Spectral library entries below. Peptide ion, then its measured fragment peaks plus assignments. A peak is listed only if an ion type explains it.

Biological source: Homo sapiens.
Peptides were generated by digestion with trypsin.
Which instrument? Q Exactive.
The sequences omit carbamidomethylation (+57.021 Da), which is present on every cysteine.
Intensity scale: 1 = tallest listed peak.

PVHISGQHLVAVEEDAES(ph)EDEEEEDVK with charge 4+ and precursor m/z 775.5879
129.1020 ... 0.25 [y1-H2O]
130.0860 ... 0.21 [y1-NH3]
147.1129 ... 0.66 [y1]
169.1329 ... 0.25 [a2]
197.1287 ... 0.18 [b2]
246.1817 ... 0.49 [y2]
361.2095 ... 0.21 [y3]
428.7267 ... 0.76 [b8²⁺]
485.2668 ... 0.63 [b9²⁺]
490.2514 ... 0.18 [y4]
534.8029 ... 0.33 [b10²⁺]
570.3203 ... 1.00 [b11²⁺]
619.2991 ... 0.27 [y5]
619.8586 ... 0.19 [b12²⁺]
684.3794 ... 0.48 [b13²⁺]
719.3849 ... 0.53 [b7]
748.3428 ... 0.33 [y6]
806.4109 ... 0.82 [b15²⁺]
841.9299 ... 0.17 [b16²⁺]
877.3821 ... 0.27 [y7]
992.4097 ... 0.41 [y8]
1190.4688 ... 0.15 [y10-H3PO4]
How sure: almost certain